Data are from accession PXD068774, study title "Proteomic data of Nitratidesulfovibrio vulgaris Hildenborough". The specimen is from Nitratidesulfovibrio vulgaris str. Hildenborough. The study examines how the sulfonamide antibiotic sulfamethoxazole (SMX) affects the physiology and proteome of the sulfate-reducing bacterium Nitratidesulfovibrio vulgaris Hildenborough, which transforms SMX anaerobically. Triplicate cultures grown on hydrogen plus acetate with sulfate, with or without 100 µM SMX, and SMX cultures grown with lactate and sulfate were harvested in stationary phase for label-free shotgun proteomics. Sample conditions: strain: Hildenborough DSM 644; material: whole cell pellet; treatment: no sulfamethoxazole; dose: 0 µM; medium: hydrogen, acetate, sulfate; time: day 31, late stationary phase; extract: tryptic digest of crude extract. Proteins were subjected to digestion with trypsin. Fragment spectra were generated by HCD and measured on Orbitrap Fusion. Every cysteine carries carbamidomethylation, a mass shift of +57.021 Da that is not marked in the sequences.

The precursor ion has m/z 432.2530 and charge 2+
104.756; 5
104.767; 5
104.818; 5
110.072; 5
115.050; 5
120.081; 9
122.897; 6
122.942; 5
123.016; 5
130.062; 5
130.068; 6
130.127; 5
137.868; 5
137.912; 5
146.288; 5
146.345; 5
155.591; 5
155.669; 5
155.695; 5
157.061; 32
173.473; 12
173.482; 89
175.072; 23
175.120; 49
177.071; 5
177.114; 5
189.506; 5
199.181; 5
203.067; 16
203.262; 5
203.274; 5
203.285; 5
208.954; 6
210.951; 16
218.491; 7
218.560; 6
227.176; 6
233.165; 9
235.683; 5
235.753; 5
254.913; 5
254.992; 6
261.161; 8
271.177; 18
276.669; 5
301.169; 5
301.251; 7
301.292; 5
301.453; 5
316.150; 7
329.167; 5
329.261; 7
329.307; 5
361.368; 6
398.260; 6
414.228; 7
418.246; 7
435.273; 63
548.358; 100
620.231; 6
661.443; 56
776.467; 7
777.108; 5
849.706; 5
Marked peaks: 120.081 Imm-F, 175.072 a2, 175.120 y1, 199.181 internal-IL-CO, 203.067 b2, 227.176 internal-IL, 233.165 internal-LF-CO, 261.161 internal-LF, 271.177 y2-NH3, 316.150 b3, 418.246 y3-NH3, 435.273 y3, 548.358 y4, 661.443 y5, 776.467 y6
Top candidate: SDILFLR
Certainty: high, 99%
Close rivals: none in contention
PTMs: none; Formula: C40H66N10O11; Monoisotopic mass: 862.4913 Da; Mass error: +0.2 ppm; Share of listed intensity explained: 49%; Bonds covered: 5 of 6; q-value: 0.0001; Taxon: Nitratidesulfovibrio vulgaris; Precursor neutral mass: 862.491 Da; Order not fixed by the main ion series: F5-L6